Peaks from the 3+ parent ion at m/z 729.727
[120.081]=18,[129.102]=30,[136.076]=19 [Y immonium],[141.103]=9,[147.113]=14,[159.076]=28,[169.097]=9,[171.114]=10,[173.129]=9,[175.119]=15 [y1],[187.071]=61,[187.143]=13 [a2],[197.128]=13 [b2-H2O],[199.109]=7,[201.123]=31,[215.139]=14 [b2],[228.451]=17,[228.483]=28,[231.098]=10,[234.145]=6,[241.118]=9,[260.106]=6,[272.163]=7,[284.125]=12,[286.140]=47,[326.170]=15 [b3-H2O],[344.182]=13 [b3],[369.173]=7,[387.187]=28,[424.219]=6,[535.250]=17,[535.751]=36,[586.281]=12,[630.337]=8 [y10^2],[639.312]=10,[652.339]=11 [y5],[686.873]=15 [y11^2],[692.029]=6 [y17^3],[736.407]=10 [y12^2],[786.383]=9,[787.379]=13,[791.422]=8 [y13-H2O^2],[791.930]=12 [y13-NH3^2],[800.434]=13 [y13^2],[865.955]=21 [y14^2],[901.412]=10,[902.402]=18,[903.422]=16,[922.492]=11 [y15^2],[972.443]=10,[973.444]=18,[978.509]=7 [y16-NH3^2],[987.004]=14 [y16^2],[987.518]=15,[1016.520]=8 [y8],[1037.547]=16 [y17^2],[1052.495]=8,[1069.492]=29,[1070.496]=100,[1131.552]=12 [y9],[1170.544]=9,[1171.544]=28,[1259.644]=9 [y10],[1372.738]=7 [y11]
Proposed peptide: ITELMQVLKDLNHGKYER - 99%
Chemical formula: C96H159N27O29S
Share of listed intensity explained: 27%
Backbone bonds with an ion: 12 of 17
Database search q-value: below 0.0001
From protein: ATP-binding cassette sub-family D member 3 (ABCD3, P28288)
Protein's organism: Homo sapiens
Neutral mass: 2186.159 Da
Residues whose order the peaks leave open: L11-H13, G14-E17

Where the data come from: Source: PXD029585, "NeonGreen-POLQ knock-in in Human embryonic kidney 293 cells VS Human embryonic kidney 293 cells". Biological source: Homo sapiens. Sample conditions: strain: HEK-293T; material: nuclear extract; extract: mNeonGreen-Trap immunoprecipitation. Enzyme used for proteolysis: trypsin. The mass spectrometer used was Orbitrap Exploris 480, with HCD as the fragmentation method.